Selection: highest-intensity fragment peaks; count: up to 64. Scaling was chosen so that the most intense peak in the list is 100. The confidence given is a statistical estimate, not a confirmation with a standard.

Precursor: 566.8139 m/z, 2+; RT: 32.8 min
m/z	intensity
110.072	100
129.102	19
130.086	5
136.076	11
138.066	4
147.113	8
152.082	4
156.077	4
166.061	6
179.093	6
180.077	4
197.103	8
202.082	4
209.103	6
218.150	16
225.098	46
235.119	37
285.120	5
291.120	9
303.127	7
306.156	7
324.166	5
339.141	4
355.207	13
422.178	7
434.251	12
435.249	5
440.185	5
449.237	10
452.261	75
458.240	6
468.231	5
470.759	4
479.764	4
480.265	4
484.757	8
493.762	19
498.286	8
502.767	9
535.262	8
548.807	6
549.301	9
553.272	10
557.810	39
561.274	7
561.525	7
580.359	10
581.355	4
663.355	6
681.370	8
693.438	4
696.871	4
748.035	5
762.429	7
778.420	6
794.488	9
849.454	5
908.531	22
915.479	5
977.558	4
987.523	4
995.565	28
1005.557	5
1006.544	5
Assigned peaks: y1 at 147.113; y2 at 218.150; y3 at 355.207; y4 at 452.261; y5 at 580.359; y6 at 693.438; y7 at 794.488; y8 at 908.531; y9 at 995.565; y9++ at 498.286; b2 at 225.098; b3 at 339.141; b4 at 440.185; b5 at 553.272; b6 at 681.370; b7 at 778.420; b8 at 915.479; b8++ at 458.240; b9++ at 493.762; y1-H2O at 129.102; y1-NH3 at 130.086; y4-H2O at 434.251; y9-H2O at 977.558; b4-H2O at 422.178; b5-H2O at 535.262; b6-H2O at 663.355; b8-H2O++ at 449.237; b9-H2O++ at 484.757; a2 at 197.103; precursor-H2O++ at 557.810; internal SN at 202.082; internal HA at 209.103; internal PH at 235.119; internal SNT-H2O at 285.120; internal SNT at 303.127; internal PHA at 306.156; H immonium at 110.072
Potential peptides: {"HSNTLKPHAK": "99%"}
Mods: none
Molecular formula: C49H81N17O14
Calculated mass: 1131.6149 Da
Mass error: -1.4 ppm
Backbone bonds with an ion: 9 of 9
Protein match: Ras association domain-containing protein 6 (RASSF6, Q6ZTQ3)
Location: 165-174
Residues the ladder does not order: none

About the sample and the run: Organism: Homo sapiens. Fragmentation type: HCD.